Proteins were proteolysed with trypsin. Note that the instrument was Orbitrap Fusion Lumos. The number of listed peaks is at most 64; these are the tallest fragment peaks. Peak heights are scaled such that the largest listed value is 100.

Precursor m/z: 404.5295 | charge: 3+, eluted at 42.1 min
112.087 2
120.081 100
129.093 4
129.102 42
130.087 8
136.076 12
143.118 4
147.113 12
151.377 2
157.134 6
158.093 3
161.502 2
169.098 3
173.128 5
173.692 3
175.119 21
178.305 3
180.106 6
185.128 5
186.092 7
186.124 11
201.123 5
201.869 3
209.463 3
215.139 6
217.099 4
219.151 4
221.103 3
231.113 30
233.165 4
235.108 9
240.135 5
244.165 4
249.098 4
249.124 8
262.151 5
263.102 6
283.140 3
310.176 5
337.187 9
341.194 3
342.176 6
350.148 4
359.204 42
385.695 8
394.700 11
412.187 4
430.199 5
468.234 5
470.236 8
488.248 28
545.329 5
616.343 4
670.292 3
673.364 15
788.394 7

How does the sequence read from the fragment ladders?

For precursor m/z 404.5295 and charge 3+: neutral mass 1210.567 Da.

The y series goes from the C-terminus, and its starting value is water plus a proton (19.018):
y1 175.119: +156.101 = R
y2 262.151: +87.032 = S
y3 359.204: +97.053 = P
y4 488.248: +129.044 = E
y5 616.343: +128.095 = K
y6 673.364: +57.021 = G
y7 788.394: +115.030 = D
Interval from the last y ion to the full peptide (MH+): 423.18 = an unresolved gap

Putting the steps together: [423.18 Da]DGKEPSR. This is not a full sequence.

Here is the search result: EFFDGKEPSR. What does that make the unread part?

Gap 423.18 -> EFF (423.179)
Total: 1210.562 Da calculated, 1210.567 Da from the precursor.

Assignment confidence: 99%
Fragment assignments:
112.087  immonium R-NH3
120.081  immonium F
158.093  y1-NH3
175.119  y1
180.106  y3^2
186.124  internal GK
235.108  internal FD-CO
249.124  a2
262.151  y2
263.102  internal FD
337.187  y6^2
341.194  y3-H2O
342.176  y3-NH3
359.204  y3
385.695  y7-H2O^2
394.700  y7^2
468.234  y8^2
470.236  y4-H2O
488.248  y4
616.343  y5
673.364  y6
788.394  y7